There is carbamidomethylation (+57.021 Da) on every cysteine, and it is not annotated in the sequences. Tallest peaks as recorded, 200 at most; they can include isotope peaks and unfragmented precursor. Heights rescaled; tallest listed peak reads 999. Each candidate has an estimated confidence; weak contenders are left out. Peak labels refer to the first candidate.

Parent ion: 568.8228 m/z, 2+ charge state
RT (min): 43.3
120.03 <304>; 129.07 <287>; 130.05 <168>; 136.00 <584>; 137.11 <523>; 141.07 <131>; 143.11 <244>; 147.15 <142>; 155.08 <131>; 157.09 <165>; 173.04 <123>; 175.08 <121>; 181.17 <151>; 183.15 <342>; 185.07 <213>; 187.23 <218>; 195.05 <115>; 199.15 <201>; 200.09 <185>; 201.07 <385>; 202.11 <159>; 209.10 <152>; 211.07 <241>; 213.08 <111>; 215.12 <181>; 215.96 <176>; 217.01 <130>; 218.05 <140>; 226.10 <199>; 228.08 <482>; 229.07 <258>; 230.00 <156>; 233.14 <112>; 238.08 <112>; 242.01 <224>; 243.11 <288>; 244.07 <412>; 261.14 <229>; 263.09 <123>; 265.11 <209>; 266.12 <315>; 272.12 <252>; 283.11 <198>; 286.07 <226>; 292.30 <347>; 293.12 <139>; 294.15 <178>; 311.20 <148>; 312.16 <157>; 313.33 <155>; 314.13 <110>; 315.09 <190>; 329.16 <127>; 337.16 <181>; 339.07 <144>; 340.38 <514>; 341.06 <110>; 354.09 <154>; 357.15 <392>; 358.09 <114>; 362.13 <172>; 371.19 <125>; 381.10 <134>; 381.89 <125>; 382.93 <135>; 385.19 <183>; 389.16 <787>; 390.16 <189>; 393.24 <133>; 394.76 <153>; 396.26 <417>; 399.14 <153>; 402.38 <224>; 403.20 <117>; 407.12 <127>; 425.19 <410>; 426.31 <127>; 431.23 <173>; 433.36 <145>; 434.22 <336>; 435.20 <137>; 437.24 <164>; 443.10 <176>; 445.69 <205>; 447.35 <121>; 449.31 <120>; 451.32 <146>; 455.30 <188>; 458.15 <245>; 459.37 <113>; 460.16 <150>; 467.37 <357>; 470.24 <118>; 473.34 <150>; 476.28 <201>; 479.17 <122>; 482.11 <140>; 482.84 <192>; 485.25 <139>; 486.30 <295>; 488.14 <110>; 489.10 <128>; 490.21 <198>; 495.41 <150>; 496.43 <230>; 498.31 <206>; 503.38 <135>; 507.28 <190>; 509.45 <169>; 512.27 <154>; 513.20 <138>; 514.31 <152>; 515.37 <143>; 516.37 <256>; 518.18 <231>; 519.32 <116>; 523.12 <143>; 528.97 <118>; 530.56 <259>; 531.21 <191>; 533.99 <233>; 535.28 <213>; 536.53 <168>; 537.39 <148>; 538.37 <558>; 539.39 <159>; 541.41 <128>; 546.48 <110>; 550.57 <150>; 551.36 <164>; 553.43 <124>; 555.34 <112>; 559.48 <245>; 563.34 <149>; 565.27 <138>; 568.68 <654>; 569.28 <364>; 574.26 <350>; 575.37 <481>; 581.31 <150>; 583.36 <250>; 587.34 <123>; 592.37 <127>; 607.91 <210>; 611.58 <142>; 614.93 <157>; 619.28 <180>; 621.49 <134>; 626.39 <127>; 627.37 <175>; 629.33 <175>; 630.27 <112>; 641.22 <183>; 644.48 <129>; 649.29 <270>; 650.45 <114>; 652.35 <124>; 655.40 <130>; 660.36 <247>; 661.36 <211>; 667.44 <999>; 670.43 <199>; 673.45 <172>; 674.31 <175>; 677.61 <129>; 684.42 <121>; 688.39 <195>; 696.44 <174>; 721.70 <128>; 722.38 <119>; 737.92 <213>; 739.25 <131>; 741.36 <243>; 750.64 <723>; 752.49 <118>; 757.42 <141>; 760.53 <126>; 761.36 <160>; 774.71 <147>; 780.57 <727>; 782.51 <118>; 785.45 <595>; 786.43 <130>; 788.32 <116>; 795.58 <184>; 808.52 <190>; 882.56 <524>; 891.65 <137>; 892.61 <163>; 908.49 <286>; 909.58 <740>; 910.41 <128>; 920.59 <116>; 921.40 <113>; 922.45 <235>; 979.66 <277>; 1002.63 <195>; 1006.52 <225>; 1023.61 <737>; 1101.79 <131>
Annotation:
y1: 155.08
y3: 396.26
y4: 467.37
y5: 538.37
y6: 667.44
y7: 780.57
y8: 909.58
y9: 1023.61
b2: 228.08
b3: 357.15
b4: 470.24
b6: 670.43
b7: 741.36
y4-H2O: 449.31
b5-H2O: 581.31
b6-H2O: 652.35
b3 iso1: 358.09
y5 iso1: 539.39
y8 iso1: 910.41
Leading candidate: INELEAALQK[Label:13C(6)15N(2)]
Reliability: 99%
Modifications: a heavy SILAC label on K10
Elemental formula: C43[13C]6H85N11[15N]2O17
Bond coverage: 8 of 9
From protein: Protein Hook homolog 1 (HOOK1, Q9UJC3)
Residues: 585-594
Protein's organism: Homo sapiens
Precursor neutral mass: 1135.631 Da
Order not fixed by the main ion series: L8-Q9

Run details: The sample was obtained from Homo sapiens. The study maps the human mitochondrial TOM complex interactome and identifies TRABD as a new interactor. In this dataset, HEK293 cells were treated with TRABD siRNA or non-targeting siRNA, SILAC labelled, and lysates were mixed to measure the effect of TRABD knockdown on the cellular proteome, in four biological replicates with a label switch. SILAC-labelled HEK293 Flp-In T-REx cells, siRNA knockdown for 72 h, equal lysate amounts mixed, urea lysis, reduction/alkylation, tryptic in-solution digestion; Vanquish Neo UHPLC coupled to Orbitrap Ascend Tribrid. The sample was digested using trypsin. Mass spectrometer Orbitrap Ascend, fragmentation HCD. Fragment m/z values are accurate only to about 0.5.